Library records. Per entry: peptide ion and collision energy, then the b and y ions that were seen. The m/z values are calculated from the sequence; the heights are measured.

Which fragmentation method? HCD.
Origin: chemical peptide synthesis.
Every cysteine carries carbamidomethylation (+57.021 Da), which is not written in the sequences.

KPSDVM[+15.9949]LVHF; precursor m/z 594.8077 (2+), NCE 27
303.145; 999 "y2"
512.268; 914 "b9 2+"
886.470; 855 "b8"
530.760; 619 "y9 2+"
1060.513; 618 "y9"
963.460; 281 "y8"
226.155; 209 "b2"
166.086; 186 "y1"
787.402; 163 "b7"
761.401; 103 "y6"
428.214; 85 "b4"
402.214; 84 "y3"
674.318; 73 "b6"
876.428; 66 "y7"
662.333; 44 "y5"
515.298; 42 "y4"
527.282; 40 "b5"
337.663; 31 "b6 2+"
394.205; 26 "b7 2+"
443.739; 20 "b8 2+"

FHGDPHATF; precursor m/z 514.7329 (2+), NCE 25
572.283; 999 "y5"
457.183; 938 "b4"
166.086; 913 "y1"
441.199; 638 "y8 2+"
432.193; 635 "b8 2+"
285.135; 613 "b2"
744.331; 468 "y7"
346.151; 453 "b6 2+"
381.670; 375 "b7 2+"
762.332; 310 "b7"
863.379; 299 "b8"
267.134; 217 "y2"

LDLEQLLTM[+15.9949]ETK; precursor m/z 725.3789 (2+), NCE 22
738.370; 999 "y6"
625.286; 996 "y5"
979.513; 671 "y8"
851.454; 628 "y7"
712.388; 564 "b6"
611.323; 496 "y10 2+"
471.245; 390 "b4"
599.304; 387 "b5"
1108.555; 350 "y9"
825.472; 332 "b7"
524.238; 307 "y4"
342.202; 281 "b3"
229.118; 245 "b2"
147.113; 179 "y1"
377.203; 174 "y3"
248.160; 161 "y2"
1221.640; 122 "y10"
926.519; 77 "b8"
1303.645; 68 "b11"
1202.597; 65 "b10"
1336.667; 64 "y11"
490.260; 56 "y8 2+"
554.781; 53 "y9 2+"
1073.555; 52 "b9"
668.837; 48 "y11 2+"
426.231; 10 "y7 2+"